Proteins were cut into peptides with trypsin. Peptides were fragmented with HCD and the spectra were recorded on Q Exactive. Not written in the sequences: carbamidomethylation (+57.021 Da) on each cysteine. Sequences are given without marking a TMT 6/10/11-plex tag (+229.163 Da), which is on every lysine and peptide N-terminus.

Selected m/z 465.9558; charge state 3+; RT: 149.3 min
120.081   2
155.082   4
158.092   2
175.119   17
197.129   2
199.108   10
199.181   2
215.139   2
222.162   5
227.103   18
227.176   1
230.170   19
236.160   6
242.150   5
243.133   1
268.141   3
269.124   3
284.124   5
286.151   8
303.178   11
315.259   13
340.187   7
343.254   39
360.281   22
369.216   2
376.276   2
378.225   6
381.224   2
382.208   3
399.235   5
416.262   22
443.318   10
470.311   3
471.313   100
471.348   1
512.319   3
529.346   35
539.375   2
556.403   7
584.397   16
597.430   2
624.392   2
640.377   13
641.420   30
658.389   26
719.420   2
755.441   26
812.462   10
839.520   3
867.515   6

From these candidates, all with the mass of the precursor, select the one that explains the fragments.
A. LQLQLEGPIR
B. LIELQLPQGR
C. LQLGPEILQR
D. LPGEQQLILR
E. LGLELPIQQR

C. The number of matched b and y ions is 5 for A, 2 for B, 13 for C, 2 for D and 3 for E.

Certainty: 99%
Fragment annotation: 471.313 = b(2), 343.254 = b(1), 529.346 = y(4), 641.420 = b(4), 755.441 = y(6), 658.389 = y(5), 416.262 = y(3), 230.170 = cleaved tag, 227.103 = internal PE, 175.119 = y(1), 584.397 = b(3), 315.259 = a(1), 640.377 = y(5)-18, 303.178 = y(2), 443.318 = a(2), 199.108 = internal PE-28, 812.462 = y(7), 286.151 = y(2)-17, 340.187 = internal PEI, 556.403 = a(3), 867.515 = b(6), 378.225 = y(6)^2+, 284.124 = internal GPE, 242.150 = internal QL, 399.235 = y(3)-17, 155.082 = internal GP, 512.319 = y(4)-17, 839.520 = a(6), 158.092 = y(1)-17, 369.216 = y(6)-18^2+, 199.181 = internal IL-28, 624.392 = b(4)-17, 215.139 = internal EI-28, 243.133 = internal EI, 227.176 = internal IL